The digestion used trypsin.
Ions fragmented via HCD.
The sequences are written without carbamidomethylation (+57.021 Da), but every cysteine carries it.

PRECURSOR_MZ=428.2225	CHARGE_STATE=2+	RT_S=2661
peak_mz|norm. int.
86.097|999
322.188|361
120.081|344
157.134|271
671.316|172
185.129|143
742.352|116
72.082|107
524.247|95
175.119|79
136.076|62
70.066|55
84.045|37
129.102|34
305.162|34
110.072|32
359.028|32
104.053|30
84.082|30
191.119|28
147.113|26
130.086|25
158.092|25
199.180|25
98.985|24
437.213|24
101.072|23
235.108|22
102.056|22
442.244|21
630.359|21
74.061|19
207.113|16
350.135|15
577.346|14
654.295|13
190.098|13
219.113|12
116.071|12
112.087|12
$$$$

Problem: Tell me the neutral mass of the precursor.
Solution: 854.430 Da, calculated as (m/z − 1.00728) × 2.

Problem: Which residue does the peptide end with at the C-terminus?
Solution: Arginine, symbol R.

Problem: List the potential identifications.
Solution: LAFSDFR (prob. 0.99)

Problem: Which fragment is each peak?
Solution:
m/z 86.097: imm(L/I)
m/z 322.188: y2
m/z 120.081: imm(F)
m/z 157.134: a2
m/z 671.316: y5
m/z 185.129: b2
m/z 742.352: y6
m/z 524.247: y4
m/z 175.119: y1
m/z 305.162: y2-NH3
m/z 191.119: internal AF-CO
m/z 158.092: y1-NH3
m/z 437.213: y3
m/z 235.108: internal FS
m/z 207.113: internal FS-CO
m/z 350.135: internal FSD
m/z 654.295: y5-NH3
m/z 219.113: internal AF
m/z 112.087: imm(R-NH3)

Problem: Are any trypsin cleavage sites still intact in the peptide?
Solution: The peptide contains none.

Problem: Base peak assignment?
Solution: Ion: imm(L/I). m/z: 86.097. Corresponds to the immonium ion of leucine or isoleucine.

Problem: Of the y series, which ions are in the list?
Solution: y1, y2, y3, y4, y5 and y6.